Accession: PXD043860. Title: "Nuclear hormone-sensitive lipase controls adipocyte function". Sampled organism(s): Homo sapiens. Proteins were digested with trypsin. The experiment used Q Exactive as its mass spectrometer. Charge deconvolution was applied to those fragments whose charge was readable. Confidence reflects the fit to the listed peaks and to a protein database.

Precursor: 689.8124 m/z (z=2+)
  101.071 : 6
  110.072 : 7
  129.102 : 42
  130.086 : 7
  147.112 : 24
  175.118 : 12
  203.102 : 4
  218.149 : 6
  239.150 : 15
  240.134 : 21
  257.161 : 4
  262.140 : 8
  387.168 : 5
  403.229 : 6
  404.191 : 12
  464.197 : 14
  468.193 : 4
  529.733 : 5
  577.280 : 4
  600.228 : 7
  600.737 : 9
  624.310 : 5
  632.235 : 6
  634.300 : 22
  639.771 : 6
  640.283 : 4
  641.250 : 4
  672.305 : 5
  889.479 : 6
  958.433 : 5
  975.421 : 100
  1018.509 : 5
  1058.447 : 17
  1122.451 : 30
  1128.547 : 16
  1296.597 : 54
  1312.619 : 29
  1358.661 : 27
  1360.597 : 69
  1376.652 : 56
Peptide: QKM[Oxidation]PEDGLSDDK
Confidence: near certain, 99%
Other candidates: -
Mods: oxidation on M3
Elemental formula: C55H91N15O24S
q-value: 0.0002
From protein: Caldesmon (CALD1, Q05682)
Residues: 620-631
Measured neutral mass: 1377.610 Da
Peak labels:
147.11	y1
262.14	y2
464.20	y4
577.28	y5
634.30	y6
975.42	y9
1122.45	y10
257.16	b2
404.19	b3
129.10	y1-H2O
130.09	y1-NH3
239.15	b2-H2O
240.13	b2-NH3
387.17	b3-NH3
101.07	a1